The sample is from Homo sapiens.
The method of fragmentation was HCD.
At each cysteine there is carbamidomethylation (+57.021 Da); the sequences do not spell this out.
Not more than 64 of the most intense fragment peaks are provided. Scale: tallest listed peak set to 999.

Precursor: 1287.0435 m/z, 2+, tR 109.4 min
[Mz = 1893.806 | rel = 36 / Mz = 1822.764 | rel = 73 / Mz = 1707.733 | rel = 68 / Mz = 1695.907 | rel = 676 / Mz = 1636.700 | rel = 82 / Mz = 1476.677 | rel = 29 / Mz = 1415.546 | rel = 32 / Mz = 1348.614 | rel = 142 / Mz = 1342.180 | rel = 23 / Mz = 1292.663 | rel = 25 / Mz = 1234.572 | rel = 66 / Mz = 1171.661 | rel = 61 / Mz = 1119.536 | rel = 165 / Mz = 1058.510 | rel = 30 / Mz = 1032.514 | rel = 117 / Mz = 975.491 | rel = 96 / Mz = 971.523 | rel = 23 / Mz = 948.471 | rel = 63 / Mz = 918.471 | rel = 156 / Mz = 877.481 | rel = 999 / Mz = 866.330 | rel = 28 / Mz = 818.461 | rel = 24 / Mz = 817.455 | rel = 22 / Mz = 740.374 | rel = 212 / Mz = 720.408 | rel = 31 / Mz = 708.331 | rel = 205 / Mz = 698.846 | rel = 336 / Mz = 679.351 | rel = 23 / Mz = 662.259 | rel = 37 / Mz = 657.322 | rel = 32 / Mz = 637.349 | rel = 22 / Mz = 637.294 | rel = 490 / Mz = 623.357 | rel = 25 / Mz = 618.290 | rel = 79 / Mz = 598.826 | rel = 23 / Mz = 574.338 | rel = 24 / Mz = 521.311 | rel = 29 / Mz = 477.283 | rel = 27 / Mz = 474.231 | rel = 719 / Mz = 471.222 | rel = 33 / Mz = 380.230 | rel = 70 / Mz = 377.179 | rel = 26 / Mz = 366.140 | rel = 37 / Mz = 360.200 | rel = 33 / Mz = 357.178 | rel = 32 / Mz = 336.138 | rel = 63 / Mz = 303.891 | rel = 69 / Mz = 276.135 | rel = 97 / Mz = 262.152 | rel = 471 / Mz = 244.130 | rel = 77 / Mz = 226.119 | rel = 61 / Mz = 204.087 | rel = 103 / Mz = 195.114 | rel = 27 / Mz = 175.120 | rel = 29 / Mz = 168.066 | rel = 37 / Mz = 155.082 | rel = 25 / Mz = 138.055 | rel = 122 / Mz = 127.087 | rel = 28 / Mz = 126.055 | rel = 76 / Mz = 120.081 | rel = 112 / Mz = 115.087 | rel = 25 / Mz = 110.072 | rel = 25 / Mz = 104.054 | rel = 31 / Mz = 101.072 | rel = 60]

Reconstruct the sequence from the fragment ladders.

Converting the precursor at m/z 1287.0435 (2+) to neutral mass gives 2572.072 Da.

Here is the y series, read from the C-terminus and starting from water plus a proton (19.018):
y1 175.120: +156.102 = R
y2 262.152: +87.032 = S
y3 377.179: +115.027 = D
y4 474.231: +97.052 = P
y5 637.294: +163.063 = Y
y6 708.331: +71.037 = A
y8 918.471: +210.140 = a gap consistent with L/I + P
y9 975.491: +57.020 = G
y10 1032.514: +57.023 = G
y11 1119.536: +87.022 = S
y12 1234.572: +115.036 = D
y13 1348.614: +114.042 = N
y14 1476.677: +128.063 = Q
y15 1636.700: +160.023 = C(+57.02)
y16 1707.733: +71.033 = A
y17 1822.764: +115.031 = D
y18 1893.806: +71.042 = A
Subtracting the last y ion from MH+: 679.27 = an open gap

b series (read from the N-terminus; start 1.007, a proton):
b ion 276.135: +275.128 = a gap consistent with F + Q, or K + M(+15.99)
b ion 866.330: +590.195 = an open gap

Given the precursor mass, the b ion at 276.135 and the y ion at 1893.806 break bonds that are 404.15 apart: an open gap

These steps get as far as [275.128][404.15]ADACQNDSGG[210.140]AYPDSR, leaving the gaps open.

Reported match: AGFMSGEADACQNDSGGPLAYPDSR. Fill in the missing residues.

275.128 Da is AGF, whose residues add up to 275.127.
404.15 Da is MSGE, whose residues add up to 404.137.
210.140 Da is PL, whose residues add up to 210.137.
Calculated mass 2572.059 Da; observed 2572.072 Da.

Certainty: secure
Peak assignments: 474.23 is y4; 637.29 is y5; 262.15 is y2; 708.33 is y6; 1119.54 is y11; 918.47 is y8; 1348.61 is y13; 1032.51 is y10; 120.08 is Imm-F; 276.14 is b3; 975.49 is y9; 1636.70 is y15; 1822.76 is y17; 1707.73 is y16; 1234.57 is y12; 336.14 is int GFM; 101.07 is a2; 662.26 is b7-H2O; 1893.81 is y18; 657.32 is int PLAYPD; 104.05 is Imm-M; 175.12 is y1; 1476.68 is y14; 127.09 is int GP-CO; 866.33 is b9; 377.18 is y3; 155.08 is int GP